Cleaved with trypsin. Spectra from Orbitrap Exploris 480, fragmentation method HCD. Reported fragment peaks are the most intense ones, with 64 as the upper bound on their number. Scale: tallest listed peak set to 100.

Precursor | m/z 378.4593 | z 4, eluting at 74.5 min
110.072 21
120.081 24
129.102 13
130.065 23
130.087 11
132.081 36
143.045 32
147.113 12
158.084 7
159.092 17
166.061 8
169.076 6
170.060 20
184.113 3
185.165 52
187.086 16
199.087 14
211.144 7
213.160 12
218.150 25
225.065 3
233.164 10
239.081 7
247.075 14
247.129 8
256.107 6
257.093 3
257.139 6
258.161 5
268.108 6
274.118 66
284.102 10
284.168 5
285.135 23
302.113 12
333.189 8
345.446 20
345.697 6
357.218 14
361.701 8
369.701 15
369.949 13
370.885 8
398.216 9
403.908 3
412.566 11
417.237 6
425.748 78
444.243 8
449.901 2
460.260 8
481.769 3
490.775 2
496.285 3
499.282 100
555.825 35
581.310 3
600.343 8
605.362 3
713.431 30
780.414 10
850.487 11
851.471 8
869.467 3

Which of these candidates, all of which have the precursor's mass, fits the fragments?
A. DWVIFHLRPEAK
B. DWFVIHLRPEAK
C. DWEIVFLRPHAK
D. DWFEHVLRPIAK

A = DWVIFHLRPEAK. Ion types: b and y; matched: 16 for A, 12 for B, 5 for C and 6 for D.

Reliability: 99%
Explained peaks:
147.113	y1+
218.150	y2+
444.243	y4+
600.343	y5+
713.431	y6+
357.218	y6++
850.487	y7+
425.748	y7++
284.168	y7+++
499.282	y8++
333.189	y8+++
555.825	y9++
370.885	y9+++
605.362	y10++
403.908	y10+++
302.113	b2+
129.102	y1-H2O+
130.087	y1-NH3+
417.237	y7-NH3++
284.102	b2-H2O+
274.118	a2+
185.165	int VI-CO
213.160	int VI
257.139	int FH-CO
285.135	int FH
398.216	int IFH
496.285	int LRPE
110.072	H immonium
120.081	F immonium
159.092	W immonium